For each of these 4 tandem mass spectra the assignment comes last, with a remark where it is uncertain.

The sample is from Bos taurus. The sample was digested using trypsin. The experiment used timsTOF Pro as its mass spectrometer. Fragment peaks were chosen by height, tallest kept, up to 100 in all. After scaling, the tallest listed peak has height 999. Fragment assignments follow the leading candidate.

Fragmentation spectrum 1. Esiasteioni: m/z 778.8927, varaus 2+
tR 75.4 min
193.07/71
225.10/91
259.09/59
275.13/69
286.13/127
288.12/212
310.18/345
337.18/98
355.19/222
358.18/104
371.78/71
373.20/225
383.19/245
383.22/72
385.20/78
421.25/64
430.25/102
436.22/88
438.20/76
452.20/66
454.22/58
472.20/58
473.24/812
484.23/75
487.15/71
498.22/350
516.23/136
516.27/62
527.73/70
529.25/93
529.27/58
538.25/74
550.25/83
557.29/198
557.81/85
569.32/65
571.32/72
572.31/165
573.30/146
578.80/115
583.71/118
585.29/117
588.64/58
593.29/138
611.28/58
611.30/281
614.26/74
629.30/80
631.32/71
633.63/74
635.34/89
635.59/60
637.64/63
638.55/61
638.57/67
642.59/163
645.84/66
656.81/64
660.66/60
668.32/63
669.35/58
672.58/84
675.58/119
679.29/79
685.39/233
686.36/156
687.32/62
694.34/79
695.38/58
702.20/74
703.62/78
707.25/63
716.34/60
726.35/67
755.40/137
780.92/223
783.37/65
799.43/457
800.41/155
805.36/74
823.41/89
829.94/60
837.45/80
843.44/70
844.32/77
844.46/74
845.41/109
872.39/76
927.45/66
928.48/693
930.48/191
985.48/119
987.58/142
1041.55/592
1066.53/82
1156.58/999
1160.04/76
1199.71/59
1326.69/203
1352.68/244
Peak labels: y2 (310.18) | y3 (473.24) | y4 (572.31) | y5 (685.39) | y6 (799.43) | y7 (928.48) | y8 (1041.55) | y9 (1156.58) | y9 2+ (578.80) | y10 2+ (635.34) | y11 (1326.69) | b3 (288.12) | b5 (516.23) | b6 (629.30) | b8 (872.39) | b9 (985.48) | b4-H2O (383.19) | b5-H2O (498.22) | b6-H2O (611.30) | b10-H2O (1066.53) | int(DLEN) (472.20)
Candidate: ETGIDLENIVYYK
Assignment confidence: very strong
Backbone bonds with an ion: 10 of 12

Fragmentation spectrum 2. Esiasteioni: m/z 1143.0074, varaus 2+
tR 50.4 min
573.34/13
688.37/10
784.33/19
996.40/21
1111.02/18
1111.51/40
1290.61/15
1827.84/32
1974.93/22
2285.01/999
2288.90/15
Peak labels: y5 (573.34) | y6 (688.37) | y17 (1827.84) | y18 (1974.93) | b7 (784.33) | b9 (996.40) | precursor (2285.01)
Candidate: YM(+15.99)FPAGTPDPEYPDDNGVRK
Assignment confidence: strong
Backbone bonds with an ion: 6 of 19

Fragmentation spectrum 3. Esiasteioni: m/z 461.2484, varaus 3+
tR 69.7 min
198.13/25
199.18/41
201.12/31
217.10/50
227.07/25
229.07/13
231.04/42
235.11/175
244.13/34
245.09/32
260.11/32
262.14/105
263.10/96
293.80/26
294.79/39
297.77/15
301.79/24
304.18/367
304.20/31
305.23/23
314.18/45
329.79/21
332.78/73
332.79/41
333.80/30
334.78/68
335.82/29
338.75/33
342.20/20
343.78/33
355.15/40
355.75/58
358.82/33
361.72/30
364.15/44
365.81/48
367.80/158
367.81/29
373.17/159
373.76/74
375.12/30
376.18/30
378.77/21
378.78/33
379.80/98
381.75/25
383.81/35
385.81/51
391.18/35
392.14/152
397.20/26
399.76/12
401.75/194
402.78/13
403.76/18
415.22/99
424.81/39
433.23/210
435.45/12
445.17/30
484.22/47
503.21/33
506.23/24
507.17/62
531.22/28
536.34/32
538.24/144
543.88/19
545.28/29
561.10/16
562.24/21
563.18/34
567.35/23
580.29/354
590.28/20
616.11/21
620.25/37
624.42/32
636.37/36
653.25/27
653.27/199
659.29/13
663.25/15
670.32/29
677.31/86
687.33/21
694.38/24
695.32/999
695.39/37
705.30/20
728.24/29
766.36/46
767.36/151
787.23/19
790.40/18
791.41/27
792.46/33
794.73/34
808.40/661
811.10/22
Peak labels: no assignments
Candidate: unknown

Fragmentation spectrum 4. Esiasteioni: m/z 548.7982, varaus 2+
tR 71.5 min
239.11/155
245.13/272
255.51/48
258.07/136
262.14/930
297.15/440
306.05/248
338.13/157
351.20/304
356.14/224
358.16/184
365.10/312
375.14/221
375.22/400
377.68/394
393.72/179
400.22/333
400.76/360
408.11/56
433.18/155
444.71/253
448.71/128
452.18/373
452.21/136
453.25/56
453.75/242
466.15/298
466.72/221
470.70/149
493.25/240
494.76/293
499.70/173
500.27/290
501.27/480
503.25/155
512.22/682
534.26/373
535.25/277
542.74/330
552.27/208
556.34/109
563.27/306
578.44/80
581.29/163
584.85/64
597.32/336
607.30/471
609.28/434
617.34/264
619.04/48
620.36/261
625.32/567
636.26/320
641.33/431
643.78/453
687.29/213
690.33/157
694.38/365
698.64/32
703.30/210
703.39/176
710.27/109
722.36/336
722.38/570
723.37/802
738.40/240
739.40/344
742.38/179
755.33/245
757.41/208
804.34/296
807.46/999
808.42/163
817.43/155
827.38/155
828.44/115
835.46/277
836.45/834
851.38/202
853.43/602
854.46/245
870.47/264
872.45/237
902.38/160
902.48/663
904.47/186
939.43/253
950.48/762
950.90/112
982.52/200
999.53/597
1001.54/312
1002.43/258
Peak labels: no assignments
Candidate: unidentified